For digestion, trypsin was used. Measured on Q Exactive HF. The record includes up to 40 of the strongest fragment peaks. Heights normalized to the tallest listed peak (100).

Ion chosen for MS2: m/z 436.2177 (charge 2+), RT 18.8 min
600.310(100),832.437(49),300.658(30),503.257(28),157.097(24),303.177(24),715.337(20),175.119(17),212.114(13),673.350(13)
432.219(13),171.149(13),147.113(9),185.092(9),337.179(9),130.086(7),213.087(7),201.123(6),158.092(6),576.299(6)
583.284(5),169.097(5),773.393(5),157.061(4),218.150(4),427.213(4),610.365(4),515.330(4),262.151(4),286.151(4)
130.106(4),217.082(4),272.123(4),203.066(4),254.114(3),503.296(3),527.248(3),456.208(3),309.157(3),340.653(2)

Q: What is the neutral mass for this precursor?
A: 870.421 Da; that is (m/z − 1.00728) times 2.

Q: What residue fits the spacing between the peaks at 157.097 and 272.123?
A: Measured gap 115.026 versus residue mass 115.027: a match to aspartate (D).

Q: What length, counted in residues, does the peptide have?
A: Peptide length = 8 residues.

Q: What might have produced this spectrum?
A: GVDPAEQR
Probability: 99%

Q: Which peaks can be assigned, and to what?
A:
157.10,b2
158.09,y1-NH3
169.10,internal PA
175.12,y1
185.09,internal DP-CO
213.09,internal DP
254.11,b3-H2O
272.12,b3
286.15,y2-NH3
300.66,y5^2
303.18,y2
427.21,precursor-H2O^2
432.22,y3
503.26,y4
583.28,y5-NH3
600.31,y5
715.34,y6

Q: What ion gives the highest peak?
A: The ion y5 gives the peak at m/z 600.310; it corresponds to the last 5 residues (PAEQR), charge 1+.

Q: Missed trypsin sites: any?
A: No missed sites.

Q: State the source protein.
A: Nuclear receptor corepressor 1 (Ncor1, Q60974), residues 2186 to 2193.